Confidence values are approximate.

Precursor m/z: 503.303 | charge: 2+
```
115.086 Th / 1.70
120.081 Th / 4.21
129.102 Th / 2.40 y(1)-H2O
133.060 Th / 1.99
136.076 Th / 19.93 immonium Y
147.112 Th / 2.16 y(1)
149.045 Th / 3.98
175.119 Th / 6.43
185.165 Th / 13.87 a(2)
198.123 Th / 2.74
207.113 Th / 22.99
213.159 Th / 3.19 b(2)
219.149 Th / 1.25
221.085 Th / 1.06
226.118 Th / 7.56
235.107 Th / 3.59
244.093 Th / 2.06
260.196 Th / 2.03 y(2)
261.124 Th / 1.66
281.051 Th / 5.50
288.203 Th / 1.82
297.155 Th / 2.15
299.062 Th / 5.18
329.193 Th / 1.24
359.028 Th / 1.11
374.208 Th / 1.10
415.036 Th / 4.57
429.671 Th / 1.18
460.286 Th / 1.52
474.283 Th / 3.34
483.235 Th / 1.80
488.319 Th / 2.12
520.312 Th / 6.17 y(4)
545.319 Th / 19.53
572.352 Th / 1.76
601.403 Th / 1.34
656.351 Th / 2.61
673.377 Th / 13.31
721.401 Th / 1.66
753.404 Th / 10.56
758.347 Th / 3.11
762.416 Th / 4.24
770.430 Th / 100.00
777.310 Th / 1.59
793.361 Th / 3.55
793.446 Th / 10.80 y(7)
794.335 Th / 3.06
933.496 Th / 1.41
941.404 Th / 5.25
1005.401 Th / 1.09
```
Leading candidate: LVSSVPYLK [probable, 95%]
PTMs: none | Elemental formula: C48H80N10O13 | Calculated monoisotopic mass: 1004.5906 Da | Backbone bonds with an ion: 4 of 8 | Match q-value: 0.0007 | Neutral mass: 1004.591 Da | Order taken from the database: L1-V2, S3-V5, P6-Y7

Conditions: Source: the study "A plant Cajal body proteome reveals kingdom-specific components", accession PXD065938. The origin of the sample is Nicotiana benthamiana. The proteins underwent trypsin digestion. Note that fragments of known charge are reported as if singly charged.